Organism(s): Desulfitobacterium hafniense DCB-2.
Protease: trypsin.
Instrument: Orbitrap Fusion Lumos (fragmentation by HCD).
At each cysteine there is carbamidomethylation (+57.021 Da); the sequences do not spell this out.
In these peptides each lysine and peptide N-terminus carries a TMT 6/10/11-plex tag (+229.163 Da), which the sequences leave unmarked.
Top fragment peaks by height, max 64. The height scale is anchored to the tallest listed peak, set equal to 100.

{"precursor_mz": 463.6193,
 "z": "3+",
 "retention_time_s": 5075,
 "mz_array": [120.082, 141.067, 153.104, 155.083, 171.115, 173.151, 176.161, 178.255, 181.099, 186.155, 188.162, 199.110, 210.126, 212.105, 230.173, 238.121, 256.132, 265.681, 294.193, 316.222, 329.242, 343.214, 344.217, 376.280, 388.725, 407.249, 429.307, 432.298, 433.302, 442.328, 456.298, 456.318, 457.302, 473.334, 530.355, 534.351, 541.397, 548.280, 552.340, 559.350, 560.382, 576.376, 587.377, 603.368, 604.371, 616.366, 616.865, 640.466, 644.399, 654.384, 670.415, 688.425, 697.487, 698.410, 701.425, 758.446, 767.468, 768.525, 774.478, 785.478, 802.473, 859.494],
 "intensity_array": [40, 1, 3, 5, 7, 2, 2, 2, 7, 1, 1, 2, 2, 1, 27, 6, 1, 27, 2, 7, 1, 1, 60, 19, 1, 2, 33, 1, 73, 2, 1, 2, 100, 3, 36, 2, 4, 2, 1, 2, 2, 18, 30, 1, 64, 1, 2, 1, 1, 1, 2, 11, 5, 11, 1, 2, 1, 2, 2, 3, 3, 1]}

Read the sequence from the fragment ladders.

The precursor appears at m/z 463.6193 with charge 3+; its neutral mass is 1387.836 Da.

With water plus a proton (19.018) as the starting point, the y ladder from the C-terminus reads:
y1 376.280: +357.262 = K(+229.16)
y2 433.302: +57.022 = G
y3 530.355: +97.053 = P
y4 587.377: +57.022 = G
y5 688.425: +101.048 = T
y6 785.478: +97.053 = P
The whole peptide (MH+) lies 603.37 above the last y ion, matching a gap, not read here

From the N-terminus, the b series, with one proton (1.007) as its origin:
b1 344.217: +343.210 = N with the terminal +229.16
b2 457.302: +113.085 = L/I
b3 604.371: +147.069 = F
b4 701.425: +97.054 = P
b5 802.473: +101.048 = T
b6 859.494: +57.021 = G
Remaining mass between the last b ion and MH+ - H2O: 511.34 = a gap, not read here

The sequence assigned to this spectrum is NLFPTGPGK, and its computed mass is 1387.823 Da. The masses do not tell L from I, so that choice is not read from the ladders.

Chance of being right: 0.99
Peak identities:
y1 376.280
y2 433.302
y3 530.355
y3²⁺ 265.681
y4 587.377
y4²⁺ 294.193
y5 688.425
y6 785.478
b1 344.217
b2 457.302
b3 604.371
b4 701.425
b5 802.473
b6 859.494
y5-H2O 670.415
y6-H2O 767.468
a1 316.222
a2 429.307
a3 576.376
a5 774.478
GP internal 155.083
PT-CO internal 171.115
PT-H2O internal 181.099
PT internal 199.110
GPG internal 212.105
PTG-H2O internal 238.121
PTG internal 256.132
Imm-F 120.082
tag ion 230.173